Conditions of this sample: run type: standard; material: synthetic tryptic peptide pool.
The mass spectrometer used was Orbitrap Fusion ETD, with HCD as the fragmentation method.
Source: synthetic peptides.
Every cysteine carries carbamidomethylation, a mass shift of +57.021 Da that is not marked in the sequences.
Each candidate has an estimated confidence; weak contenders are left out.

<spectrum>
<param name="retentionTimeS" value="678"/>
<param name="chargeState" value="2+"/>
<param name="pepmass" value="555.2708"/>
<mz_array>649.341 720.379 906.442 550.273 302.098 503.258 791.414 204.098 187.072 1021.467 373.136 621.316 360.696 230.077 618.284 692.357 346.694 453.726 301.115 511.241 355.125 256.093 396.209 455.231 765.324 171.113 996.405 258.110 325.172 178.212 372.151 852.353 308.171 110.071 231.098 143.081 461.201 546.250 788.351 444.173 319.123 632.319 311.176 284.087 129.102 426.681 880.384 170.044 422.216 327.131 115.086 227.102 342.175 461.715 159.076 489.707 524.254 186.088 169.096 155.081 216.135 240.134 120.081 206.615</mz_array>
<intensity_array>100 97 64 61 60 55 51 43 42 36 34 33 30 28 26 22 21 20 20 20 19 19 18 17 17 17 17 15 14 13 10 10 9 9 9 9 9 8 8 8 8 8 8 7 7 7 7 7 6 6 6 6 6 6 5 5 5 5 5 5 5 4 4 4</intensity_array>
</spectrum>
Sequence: VAHNQVAADNA
Match probability: 99%
Not ruled out: none in contention
Elemental formula: C45H72N16O17
Precursor error: +0.8 ppm
Matched intensity: 64%
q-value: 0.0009
Observed mass: 1108.527 Da
Cleavage: one end was not made by the enzyme
Explained peaks:
- immonium H, 110.071
- internal AA-CO, 115.086
- internal AA, 143.081
- b_2, 171.113
- y_2-H2O, 186.088
- y_2-NH3, 187.072
- y_2, 204.098
- internal DN, 230.077
- internal AAD, 258.110
- y_3-H2O, 301.115
- y_3-NH3, 302.098
- b_3, 308.171
- y_3, 319.123
- b_6²⁺, 325.172
- internal NQV, 342.175
- b_7²⁺, 360.696
- y_4-H2O, 372.151
- y_4-NH3, 373.136
- b_8²⁺, 396.209
- b_4, 422.216
- y_5-NH3, 444.173
- b_9²⁺, 453.726
- y_5, 461.201
- b_5, 550.273
- b_6-NH3, 632.319
- b_6, 649.341
- b_7, 720.379
- b_8, 791.414
- b_9, 906.442